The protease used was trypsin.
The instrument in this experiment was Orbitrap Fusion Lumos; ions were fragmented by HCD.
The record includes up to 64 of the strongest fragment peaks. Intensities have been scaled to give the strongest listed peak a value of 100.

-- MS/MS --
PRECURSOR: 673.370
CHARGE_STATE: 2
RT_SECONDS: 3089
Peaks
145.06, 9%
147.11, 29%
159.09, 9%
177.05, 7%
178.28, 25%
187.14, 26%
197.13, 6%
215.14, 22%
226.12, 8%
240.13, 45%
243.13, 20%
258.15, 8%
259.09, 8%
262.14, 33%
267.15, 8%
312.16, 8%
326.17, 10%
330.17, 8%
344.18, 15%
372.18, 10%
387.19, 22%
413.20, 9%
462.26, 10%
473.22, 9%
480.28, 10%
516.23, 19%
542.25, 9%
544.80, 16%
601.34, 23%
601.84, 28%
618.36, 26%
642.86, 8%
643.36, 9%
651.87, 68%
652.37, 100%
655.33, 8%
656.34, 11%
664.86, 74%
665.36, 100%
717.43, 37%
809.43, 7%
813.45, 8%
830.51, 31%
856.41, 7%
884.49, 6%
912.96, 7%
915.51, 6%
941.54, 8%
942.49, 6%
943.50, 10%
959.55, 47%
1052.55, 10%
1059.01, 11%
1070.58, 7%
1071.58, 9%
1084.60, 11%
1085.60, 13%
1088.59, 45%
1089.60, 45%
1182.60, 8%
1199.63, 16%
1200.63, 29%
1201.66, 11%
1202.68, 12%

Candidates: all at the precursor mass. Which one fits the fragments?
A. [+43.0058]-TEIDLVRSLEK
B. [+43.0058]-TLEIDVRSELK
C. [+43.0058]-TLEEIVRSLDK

Pick C, [+43.0058]-TLEEIVRSLDK.

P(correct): 90%
Matched peaks: [(145.06, "b1"), (147.11, "y1"), (215.14, "internal LE-CO"), (240.13, "b2-H2O"), (243.13, "internal LE"), (258.15, "b2"), (259.09, "internal EE"), (262.14, "y2"), (372.18, "internal LEE"), (387.19, "b3"), (462.26, "y4"), (480.28, "y8(2+)"), (516.23, "b4"), (544.80, "y9(2+)"), (601.34, "y10(2+)"), (601.84, "y10(2+) isotope"), (618.36, "y5"), (664.86, "precursor-NH3(2+)"), (665.36, "precursor-NH3(2+) isotope"), (717.43, "y6"), (830.51, "y7"), (884.49, "b7"), (941.54, "y8-H2O"), (959.55, "y8"), (1070.58, "y9-H2O"), (1071.58, "y9-H2O isotope"), (1084.60, "b9"), (1085.60, "b9 isotope"), (1088.59, "y9"), (1089.60, "y9 isotope"), (1182.60, "b10-NH3"), (1199.63, "b10")]